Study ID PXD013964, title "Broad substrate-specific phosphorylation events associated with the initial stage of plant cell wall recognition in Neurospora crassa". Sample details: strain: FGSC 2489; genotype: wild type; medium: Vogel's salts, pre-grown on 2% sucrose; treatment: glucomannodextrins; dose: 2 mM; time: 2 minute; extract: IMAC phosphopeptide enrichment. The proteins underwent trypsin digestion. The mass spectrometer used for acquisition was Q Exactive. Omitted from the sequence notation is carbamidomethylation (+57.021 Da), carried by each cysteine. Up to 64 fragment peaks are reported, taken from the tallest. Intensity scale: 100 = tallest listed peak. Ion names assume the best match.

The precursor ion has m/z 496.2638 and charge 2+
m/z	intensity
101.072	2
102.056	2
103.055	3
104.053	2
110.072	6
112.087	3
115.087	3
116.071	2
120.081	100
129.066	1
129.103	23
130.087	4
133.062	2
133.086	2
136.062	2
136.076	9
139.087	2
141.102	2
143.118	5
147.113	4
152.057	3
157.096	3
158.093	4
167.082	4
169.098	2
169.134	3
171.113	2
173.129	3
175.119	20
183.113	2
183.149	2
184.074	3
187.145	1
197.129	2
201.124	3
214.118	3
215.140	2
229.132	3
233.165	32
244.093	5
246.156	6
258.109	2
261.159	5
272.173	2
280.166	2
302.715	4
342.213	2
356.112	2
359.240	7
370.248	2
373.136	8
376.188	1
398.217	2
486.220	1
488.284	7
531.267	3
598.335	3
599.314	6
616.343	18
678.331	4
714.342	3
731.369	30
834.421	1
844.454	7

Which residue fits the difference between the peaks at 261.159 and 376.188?
A difference of 115.029 is observed; it matches aspartate (D), residue mass 115.027.

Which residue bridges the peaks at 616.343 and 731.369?
Gap 115.026: aspartate (D), residue mass 115.027.

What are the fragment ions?
* 175.119 = y1+
* 246.156 = y2+
* 359.240 = y3+
* 488.284 = y4+
* 616.343 = y5+
* 731.369 = y6+
* 844.454 = y7+
* 261.159 = b2+
* 376.188 = b3+
* 158.093 = y1-NH3+
* 229.132 = y2-NH3+
* 342.213 = y3-NH3+
* 598.335 = y5-H2O+
* 599.314 = y5-NH3+
* 714.342 = y6-NH3+
* 233.165 = a2+
* 244.093 = internal DQ
* 258.109 = internal QE
* 373.136 = internal DQE
* 486.220 = internal LDQE
* 101.072 = immonium Q
* 102.056 = immonium E
* 112.087 = immonium R-NH3
* 120.081 = immonium F

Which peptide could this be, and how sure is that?
FLDQEIAR
Match probability: 0.99

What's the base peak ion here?
m/z: 120.081 | Ion: immonium F | Description: the immonium ion of phenylalanine

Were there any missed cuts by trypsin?
None present.